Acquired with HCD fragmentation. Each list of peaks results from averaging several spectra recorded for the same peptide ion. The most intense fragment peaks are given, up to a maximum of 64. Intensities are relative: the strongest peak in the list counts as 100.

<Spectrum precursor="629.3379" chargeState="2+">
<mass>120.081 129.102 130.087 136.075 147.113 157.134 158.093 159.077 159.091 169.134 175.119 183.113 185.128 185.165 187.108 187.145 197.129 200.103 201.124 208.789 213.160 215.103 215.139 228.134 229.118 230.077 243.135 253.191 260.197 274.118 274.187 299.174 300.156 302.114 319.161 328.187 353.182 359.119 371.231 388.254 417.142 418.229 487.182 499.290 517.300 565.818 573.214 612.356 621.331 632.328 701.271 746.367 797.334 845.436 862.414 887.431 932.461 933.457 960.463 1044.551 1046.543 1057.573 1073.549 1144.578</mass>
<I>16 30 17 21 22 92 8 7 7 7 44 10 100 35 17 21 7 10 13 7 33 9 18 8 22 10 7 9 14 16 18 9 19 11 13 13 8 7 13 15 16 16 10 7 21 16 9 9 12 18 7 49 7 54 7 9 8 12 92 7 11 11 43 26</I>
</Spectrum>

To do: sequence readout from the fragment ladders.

Precursor m/z 629.3379, charge 2+, neutral mass 1256.661 Da.

Take water plus a proton (19.018) as the start and read the y series from the C-terminus:
y1 147.113: +128.095 = K
y2 260.197: +113.084 = L/I
y3 388.254: +128.057 = Q
y4 517.300: +129.046 = E
y5 632.328: +115.028 = D
y6 746.367: +114.039 = N
y7 845.436: +99.069 = V
y8 960.463: +115.027 = D
y9 1073.549: +113.086 = L/I
y10 1144.578: +71.029 = A
Subtract the last y ion from the whole peptide (MH+): 113.09 = L/I

The matched peptide reads IAIDVNDEQLK and has a calculated mass of 1256.661 Da. The ladders do not distinguish L from I.

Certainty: 0.99
Fragment assignments: {"147.113": "y1 +K", "260.197": "y2 +L", "388.254": "y3 +Q", "517.300": "y4 +E", "632.328": "y5 +D", "746.367": "y6 +N", "845.436": "y7 +V", "960.463": "y8 +D", "1073.549": "y9 +I", "1144.578": "y10 +A", "185.128": "b2 +IA", "129.102": "y1-H2O", "130.087": "y1-NH3", "371.231": "y3-NH3", "499.290": "y4-H2O", "157.134": "a2", "187.108": "int. DV-CO", "201.124": "int. ID-CO", "215.103": "int. DV", "229.118": "int. ID", "230.077": "int. ND", "300.156": "int. AID", "328.187": "int. IDV", "359.119": "int. NDE", "487.182": "int. NDEQ"}